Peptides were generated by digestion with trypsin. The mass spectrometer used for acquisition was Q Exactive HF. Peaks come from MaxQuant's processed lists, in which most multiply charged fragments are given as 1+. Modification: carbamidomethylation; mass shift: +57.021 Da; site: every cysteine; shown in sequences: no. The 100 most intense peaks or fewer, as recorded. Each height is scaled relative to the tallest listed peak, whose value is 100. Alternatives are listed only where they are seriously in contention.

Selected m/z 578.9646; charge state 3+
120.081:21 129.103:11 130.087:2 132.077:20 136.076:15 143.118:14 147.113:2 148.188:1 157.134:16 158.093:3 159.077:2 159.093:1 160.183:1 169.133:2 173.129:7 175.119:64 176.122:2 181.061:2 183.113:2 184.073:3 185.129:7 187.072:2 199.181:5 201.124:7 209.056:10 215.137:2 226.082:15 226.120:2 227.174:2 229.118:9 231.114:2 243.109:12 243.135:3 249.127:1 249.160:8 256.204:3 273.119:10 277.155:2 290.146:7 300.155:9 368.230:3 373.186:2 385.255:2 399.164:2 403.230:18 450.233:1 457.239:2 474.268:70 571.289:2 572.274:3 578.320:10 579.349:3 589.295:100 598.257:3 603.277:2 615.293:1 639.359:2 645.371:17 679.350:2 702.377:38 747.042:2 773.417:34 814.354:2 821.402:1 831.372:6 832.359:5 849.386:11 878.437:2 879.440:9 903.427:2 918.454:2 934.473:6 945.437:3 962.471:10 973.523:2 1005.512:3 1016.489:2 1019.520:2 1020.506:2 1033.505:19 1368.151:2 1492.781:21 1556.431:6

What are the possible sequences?
  NQTDRFSLAIDAIDR, 0.99

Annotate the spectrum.
120.081: imm(F)
157.134: int(LA-CO)
158.093: y1-NH3
159.077: int(DA-CO)
173.129: int(SL-CO)
175.119: y1
176.122: y1 isotope
183.113: int(SL-H2O)
185.129: int(LA)
187.072: int(DA)
201.124: int(SL)
226.082: b2-NH3
229.118: int(ID)
243.109: b2
273.119: y2-NH3
290.146: y2
300.155: int(AID)
373.186: int(TDR)
403.230: y3
457.239: y4-NH3
474.268: y4
571.289: y5-H2O
572.274: y5-NH3
589.295: y5
598.257: b5-NH3
702.377: y6
773.417: y7
831.372: b7-H2O
832.359: b7-NH3
849.386: b7
934.473: a8
945.437: b8-NH3
962.471: b8
1005.512: a9
1016.489: b9-NH3
1033.505: b9
1492.781: y13

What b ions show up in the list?
b2, b7, b8 and b9.

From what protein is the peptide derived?
Phosphoketolase (BJF96_g5862, A0A2J8DGH6), residues 755 to 769.

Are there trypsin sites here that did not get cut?
The count is 1, after R5.

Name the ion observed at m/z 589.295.
The annotation at m/z 589.295 is y5, which stands for the last 5 residues (DAIDR), charge 1+.